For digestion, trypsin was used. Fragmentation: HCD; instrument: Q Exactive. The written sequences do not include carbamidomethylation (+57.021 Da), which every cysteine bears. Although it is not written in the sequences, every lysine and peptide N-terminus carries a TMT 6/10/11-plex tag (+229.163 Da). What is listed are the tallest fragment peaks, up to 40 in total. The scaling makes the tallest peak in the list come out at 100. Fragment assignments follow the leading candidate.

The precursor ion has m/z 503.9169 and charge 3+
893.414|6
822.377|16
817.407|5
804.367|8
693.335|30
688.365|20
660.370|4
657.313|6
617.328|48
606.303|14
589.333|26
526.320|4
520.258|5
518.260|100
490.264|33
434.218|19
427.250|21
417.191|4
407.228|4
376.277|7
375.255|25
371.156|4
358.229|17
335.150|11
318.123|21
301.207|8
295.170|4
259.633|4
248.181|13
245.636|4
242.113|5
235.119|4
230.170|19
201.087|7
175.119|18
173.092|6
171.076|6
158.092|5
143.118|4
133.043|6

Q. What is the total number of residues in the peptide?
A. Length: 12 residues.

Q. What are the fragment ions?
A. C(cam) immonium at 133.043; y(1)-17 at 158.092; internal-TA at 173.092; y(1) at 175.119; internal-AE at 201.087; cleaved tag at 230.170; b(1) at 301.207; y(2)-17 at 318.123; y(2) at 335.150; b(2) at 358.229; y(3)-17 at 417.191; y(3) at 434.218; a(3) at 490.264; b(3) at 518.260; a(4) at 589.333; y(5) at 606.303; b(4) at 617.328; a(5) at 660.370; b(5) at 688.365; y(6) at 693.335; y(7)-18 at 804.367; b(6) at 817.407; y(7) at 822.377; y(8) at 893.414

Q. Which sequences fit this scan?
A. AGCVAESTAVCR [confident, 99%]

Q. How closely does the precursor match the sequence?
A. From the calculated m/z, 503.9166, an error of +0.7 ppm follows.

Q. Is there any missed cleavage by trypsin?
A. Missed sites: 0.

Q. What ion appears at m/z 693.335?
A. The ion at m/z 693.335 is y(6), corresponding to the last 6 residues (STAVCR), charge 1+.

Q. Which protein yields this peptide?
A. IgGFc-binding protein (FCGBP, Q9Y6R7), residues 462 to 473.